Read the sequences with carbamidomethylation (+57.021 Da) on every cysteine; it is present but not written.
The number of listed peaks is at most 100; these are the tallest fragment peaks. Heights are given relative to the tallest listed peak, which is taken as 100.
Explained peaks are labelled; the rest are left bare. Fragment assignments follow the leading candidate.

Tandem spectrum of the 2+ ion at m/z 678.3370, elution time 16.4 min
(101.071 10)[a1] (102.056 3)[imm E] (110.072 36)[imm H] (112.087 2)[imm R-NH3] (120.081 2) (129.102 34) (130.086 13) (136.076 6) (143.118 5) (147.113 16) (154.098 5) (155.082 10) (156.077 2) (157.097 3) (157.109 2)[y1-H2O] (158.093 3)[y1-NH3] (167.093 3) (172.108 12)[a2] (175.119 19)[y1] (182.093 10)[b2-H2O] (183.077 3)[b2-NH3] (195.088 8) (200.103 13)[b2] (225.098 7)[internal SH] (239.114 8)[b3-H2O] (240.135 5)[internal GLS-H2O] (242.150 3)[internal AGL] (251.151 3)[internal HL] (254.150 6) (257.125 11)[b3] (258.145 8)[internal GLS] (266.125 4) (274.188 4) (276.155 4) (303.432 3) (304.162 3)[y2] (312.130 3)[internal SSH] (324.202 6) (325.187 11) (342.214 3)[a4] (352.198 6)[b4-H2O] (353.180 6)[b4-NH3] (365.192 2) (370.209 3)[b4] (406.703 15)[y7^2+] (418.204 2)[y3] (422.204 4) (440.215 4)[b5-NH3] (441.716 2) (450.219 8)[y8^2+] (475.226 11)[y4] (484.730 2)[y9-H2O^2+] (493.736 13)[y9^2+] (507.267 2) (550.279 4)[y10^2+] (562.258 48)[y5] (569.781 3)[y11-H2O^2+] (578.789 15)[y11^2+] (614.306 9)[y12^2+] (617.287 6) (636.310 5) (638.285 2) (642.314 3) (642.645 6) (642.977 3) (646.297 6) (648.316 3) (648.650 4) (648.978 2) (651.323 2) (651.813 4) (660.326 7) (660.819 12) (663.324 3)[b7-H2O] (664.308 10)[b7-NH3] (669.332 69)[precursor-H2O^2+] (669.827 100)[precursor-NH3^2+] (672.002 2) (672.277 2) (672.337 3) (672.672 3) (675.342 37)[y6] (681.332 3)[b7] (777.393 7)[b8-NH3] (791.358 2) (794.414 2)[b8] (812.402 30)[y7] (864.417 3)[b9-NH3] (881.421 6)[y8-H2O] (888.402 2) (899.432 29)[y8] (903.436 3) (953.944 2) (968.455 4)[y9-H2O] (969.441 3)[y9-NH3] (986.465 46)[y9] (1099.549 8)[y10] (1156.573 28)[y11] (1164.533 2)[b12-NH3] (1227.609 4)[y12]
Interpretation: QAGLSSHLSGNER, confident, 99%
Theoretical neutral mass: 1354.6589 Da
Precursor mass error: +0.4 ppm
Matched intensity: 75%
Cleavages seen: 12 of 12
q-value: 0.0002
Residues whose order the peaks leave open: none

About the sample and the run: Proteolysis was carried out with trypsin. The peptides were measured on Q Exactive HF-X.